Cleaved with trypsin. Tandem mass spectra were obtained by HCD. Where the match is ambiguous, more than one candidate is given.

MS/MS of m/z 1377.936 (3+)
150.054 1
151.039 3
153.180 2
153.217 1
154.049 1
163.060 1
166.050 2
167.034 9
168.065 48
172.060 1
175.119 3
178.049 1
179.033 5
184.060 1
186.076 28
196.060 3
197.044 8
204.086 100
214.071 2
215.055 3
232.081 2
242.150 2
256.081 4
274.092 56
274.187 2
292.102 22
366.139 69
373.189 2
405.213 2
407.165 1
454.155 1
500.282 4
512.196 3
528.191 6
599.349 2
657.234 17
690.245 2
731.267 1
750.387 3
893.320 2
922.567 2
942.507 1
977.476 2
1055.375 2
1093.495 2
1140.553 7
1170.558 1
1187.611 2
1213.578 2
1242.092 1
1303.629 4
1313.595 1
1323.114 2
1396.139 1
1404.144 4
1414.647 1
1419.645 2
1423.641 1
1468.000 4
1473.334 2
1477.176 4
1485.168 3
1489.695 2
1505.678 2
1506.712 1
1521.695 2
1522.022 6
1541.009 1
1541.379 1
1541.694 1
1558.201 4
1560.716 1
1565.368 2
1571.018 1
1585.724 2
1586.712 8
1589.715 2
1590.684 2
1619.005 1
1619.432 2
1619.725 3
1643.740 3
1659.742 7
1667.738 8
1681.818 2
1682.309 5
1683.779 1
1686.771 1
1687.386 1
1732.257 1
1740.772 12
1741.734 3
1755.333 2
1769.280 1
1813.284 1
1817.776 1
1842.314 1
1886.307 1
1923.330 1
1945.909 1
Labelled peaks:
175.119 → y1
242.150 → b2
373.189 → b3
977.476 → b9
1187.611 → b11
1945.909 → y18-H2O
168.065 → ox HexNAc-2H2O
186.076 → ox HexNAc-H2O
204.086 → ox HexNAc
366.139 → ox HexHexNAc
512.196 → ox HexHexNAcFuc
528.191 → ox Hex2HexNAc
1140.553 → Y1²⁺
1213.578 → Y1+Fuc²⁺
1242.092 → Y2²⁺
1323.114 → Y3²⁺
1404.144 → Y4²⁺
1485.168 → Y5²⁺
Candidate: IQMLSFAGEPLPQNSSMAR with an N-glycan of about 2054 Da, composition not settled, taking the precursor as the M+1 isotope peak
P(correct): 0.90
Measured neutral mass: 4130.786 Da